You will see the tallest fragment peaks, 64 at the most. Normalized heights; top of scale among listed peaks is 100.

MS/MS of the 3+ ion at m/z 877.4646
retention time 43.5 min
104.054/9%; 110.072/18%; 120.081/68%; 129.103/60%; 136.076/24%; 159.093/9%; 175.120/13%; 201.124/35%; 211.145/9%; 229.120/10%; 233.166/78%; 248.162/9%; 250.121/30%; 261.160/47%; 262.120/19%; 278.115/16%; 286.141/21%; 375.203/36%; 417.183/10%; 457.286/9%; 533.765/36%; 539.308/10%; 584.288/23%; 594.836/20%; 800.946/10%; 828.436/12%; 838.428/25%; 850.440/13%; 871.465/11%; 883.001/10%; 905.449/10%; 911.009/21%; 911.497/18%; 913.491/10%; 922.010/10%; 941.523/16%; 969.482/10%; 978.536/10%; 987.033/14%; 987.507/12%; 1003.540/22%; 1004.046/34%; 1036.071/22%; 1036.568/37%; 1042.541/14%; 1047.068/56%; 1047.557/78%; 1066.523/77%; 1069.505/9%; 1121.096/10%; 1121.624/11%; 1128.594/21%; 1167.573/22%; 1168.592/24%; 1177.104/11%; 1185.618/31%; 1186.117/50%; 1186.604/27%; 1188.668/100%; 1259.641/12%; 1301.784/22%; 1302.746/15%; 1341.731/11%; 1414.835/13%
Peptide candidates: {"LFNYSGQGYWLLPLKTQMELTK": 0.99}
Molecular formula: C124H188N28O33S
Mass error: +4.0 ppm
Protein match: Conserved archaeal protein (MMP0141, Q6M0X7)
Protein positions: 174-195
Protein's organism: Methanococcus maripaludis
Measured neutral mass: 2629.372 Da
Interpreted peaks: {"y10": 1188.67, "a2": 233.17, "F immonium": 120.08, "y1-H2O": 129.10, "y18++": 1047.07, "y20++ isotope": 1186.12, "b2": 261.16, "b3": 375.20, "y17++ isotope": 1004.05, "y20++": 1185.62, "Y immonium": 136.08, "y17++": 1003.54, "y15++": 911.01, "y19++": 1128.59, "y10++": 594.84, "y12": 1414.84, "y7": 850.44, "y20-NH3++": 1177.10, "parent-H2O+++": 871.47, "y8": 978.54, "M immonium": 104.05, "W immonium": 159.09, "y2": 248.16}
Likely co-fragmented peptide: DIGMLELAEKAGIKYPLIDVAVTPMGNGAGHAVR/4 at m/z 877.47, with y1 175.12, b2 229.12, b3 286.14, b4 417.18, y5 539.31, y9 838.43, y11 1066.52, y12 1167.57

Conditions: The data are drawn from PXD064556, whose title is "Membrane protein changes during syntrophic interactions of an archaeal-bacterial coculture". Organisms in this study: Nitratidesulfovibrio vulgaris str. Hildenborough and Methanococcus maripaludis S2. Sample details: treatment: monoculture; material: whole cells; medium: CCMA medium, anaerobic, 37 °C; time: stationary phase. For digestion, trypsin was used. Precursors were fragmented using HCD; instrument: Orbitrap Exploris 480.